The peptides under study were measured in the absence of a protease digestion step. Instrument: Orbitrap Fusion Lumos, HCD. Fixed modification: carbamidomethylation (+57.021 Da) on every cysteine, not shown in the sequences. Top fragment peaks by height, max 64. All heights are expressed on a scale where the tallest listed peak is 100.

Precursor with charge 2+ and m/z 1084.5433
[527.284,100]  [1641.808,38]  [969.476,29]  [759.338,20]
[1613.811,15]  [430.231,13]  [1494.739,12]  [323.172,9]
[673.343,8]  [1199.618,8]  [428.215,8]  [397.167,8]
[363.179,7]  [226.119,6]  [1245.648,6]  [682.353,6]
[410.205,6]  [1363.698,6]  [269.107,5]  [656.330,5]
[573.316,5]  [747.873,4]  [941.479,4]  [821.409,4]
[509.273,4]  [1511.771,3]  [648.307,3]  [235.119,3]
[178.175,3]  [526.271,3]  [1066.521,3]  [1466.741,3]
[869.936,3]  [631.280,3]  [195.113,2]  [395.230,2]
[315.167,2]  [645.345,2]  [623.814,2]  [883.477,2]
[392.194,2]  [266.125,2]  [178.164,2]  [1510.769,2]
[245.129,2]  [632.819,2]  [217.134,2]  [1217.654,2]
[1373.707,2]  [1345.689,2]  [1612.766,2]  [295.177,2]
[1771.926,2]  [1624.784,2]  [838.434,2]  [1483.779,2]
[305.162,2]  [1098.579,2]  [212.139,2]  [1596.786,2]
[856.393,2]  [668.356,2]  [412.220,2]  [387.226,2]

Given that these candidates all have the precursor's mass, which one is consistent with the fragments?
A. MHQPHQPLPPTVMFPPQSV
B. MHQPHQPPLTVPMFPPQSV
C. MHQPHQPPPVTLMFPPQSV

A, i.e. MHQPHQPLPPTVMFPPQSV.

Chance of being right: 99%
Assigned peaks: y5+ (527.284), b14+ (1641.808), b8+ (969.476), b6+ (759.338), a14+ (1613.811), y4+ (430.231), b13+ (1494.739), int(PPQ) (323.172), b12-H2O++ (673.343), y11+ (1199.618), b3+ (397.167), int(HQP) (363.179), int(QP) (226.119), b12++ (682.353), int(PPQS) (410.205), b12+ (1363.698), b2+ (269.107), int(PHQPL) (573.316), b13++ (747.873), a8+ (941.479), b14++ (821.409), y5-H2O+ (509.273), int(PH) (235.119), int(PPTVM) (526.271), b9+ (1066.521), a13+ (1466.741), b15++ (869.936), b5+ (631.280), int(PP) (195.113), int(PPTV) (395.230), y3-H2O+ (315.167), b11-H2O++ (623.814), int(HQ) (266.125), int(FP) (245.129), b11++ (632.819), int(FP-CO) (217.134), b12-H2O+ (1345.689), y16+ (1771.926), b14-NH3+ (1624.784), b7+ (856.393), y4-H2O+ (412.220)